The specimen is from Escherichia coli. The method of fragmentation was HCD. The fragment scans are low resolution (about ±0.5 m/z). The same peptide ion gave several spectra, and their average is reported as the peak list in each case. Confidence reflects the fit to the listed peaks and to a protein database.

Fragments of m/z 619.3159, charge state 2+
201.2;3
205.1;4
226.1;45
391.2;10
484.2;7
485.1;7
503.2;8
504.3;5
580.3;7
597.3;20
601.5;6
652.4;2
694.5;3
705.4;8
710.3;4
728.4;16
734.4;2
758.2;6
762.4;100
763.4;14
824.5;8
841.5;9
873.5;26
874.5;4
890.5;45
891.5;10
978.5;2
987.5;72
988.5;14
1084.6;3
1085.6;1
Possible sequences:
* YSPQGSNIMIK (99%)
Modified residues: none
Chemical formula: C54H88N14O17S
Monoisotopic mass: 1236.6173 Da
Protein match: Sensor protein BasS (basS, P30844)
Location: 268-278
Organism: Escherichia coli
Order not fixed by the main ion series: Y1-S2, S6-N7, I10-K11
What each peak is: {"y3": 391.2, "y4": 504.3, "y6": 705.4, "y7": 762.4, "y8": 890.5, "y9": 987.5, "b7": 734.4, "b9": 978.5, "y8-NH3": 873.5, "y7 isotope": 763.4, "y8-NH3 isotope": 874.5, "y8 isotope": 891.5, "y9 isotope": 988.5}